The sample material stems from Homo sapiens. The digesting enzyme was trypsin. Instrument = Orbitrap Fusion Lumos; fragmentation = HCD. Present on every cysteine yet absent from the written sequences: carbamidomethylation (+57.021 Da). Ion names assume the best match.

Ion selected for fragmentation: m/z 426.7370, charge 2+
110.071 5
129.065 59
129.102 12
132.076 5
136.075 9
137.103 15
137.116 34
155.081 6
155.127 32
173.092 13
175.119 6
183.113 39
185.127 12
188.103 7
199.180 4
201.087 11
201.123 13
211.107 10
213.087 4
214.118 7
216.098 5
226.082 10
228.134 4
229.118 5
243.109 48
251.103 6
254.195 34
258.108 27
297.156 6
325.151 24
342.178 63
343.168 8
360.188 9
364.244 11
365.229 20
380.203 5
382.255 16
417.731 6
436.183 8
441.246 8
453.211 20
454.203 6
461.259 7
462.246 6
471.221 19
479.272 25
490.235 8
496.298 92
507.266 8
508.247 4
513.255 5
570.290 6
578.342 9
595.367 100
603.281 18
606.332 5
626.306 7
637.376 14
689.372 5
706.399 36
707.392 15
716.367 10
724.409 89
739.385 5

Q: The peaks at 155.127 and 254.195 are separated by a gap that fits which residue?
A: Delta = 99.068; match: valine (V) (residue mass 99.068).

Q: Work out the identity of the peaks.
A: y1 +K(+8.01) (155.127); y2 +V (254.195); y3 +Q (382.255); y4 +N (496.298); y5 +V (595.367); y6 +E (724.409); b2 +GA (129.065); b3 +E (258.108); b5 +VN (471.221); y1-H2O (137.116); y3-H2O (364.244); y3-NH3 (365.229); y4-NH3 (479.272); y5-NH3 (578.342); y6-H2O (706.399); b5-H2O (453.211); p-H2O++ (417.731); int(AE-CO) (173.092); int(AE) (201.087); int(EV-CO) (201.123); int(EV-H2O) (211.107); int(VN) (214.118); int(QV) (228.134); int(EV) (229.118); int(NQ) (243.109); int(VNQ) (342.178); int(VNQV) (441.246)

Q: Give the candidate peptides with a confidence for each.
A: {"GAEVNQVK(+8.01)": "99%"}

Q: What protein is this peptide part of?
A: Unconventional myosin-Ib (MYO1B, O43795), residues 132 to 139.